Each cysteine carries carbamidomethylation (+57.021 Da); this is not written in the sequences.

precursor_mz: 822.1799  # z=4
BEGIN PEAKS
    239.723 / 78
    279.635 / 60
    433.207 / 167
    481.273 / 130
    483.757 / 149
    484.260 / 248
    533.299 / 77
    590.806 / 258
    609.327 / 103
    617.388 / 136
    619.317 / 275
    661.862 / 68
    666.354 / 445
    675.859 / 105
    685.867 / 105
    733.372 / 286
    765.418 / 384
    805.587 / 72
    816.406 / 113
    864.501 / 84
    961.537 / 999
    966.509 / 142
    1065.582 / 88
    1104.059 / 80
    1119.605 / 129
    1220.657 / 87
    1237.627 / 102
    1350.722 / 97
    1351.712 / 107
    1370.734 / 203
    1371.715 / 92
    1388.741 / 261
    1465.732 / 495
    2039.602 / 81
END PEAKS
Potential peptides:
1. RPIHLSFDVDGLDPSFTPATGTPVVGGLTYR - 99%
Modifications: none; Calculated mass: 3284.6830 Da; Bond coverage: 15 of 30; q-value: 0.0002; Protein match: Arginase-1 (ARG1, P05089); Residues: 225-255; Protein's organism: Homo sapiens; Order not shown by the fragments: R1-L5, S6-D8, P14-T17, P18-A19, G21-T22, G27-R31
Peaks accounted for: [(433.207, "internal PSFT"), (481.273, "y9++"), (483.757, "b8++"), (533.299, "b9++"), (590.806, "b10++"), (609.327, "y5"), (617.388, "b5"), (619.317, "b11++"), (666.354, "y6"), (675.859, "b12++"), (685.867, "y14-H2O++"), (733.372, "b13++"), (765.418, "y7"), (816.406, "b15-H2O++"), (864.501, "y8"), (961.537, "y9"), (966.509, "b8"), (1065.582, "b9"), (1104.059, "b21-NH3++"), (1119.605, "y11"), (1220.657, "y12"), (1237.627, "b11"), (1350.722, "b12"), (1370.734, "y14-H2O"), (1371.715, "y14-NH3"), (1388.741, "y14"), (1465.732, "b13")]

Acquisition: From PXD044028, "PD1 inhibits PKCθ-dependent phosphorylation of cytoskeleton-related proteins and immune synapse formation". The analysed material came from Homo sapiens. Recorded for this sample: material: primary CD4 T cells; extract: anti-PKCθ immunoprecipitation. The enzyme used for digestion was trypsin.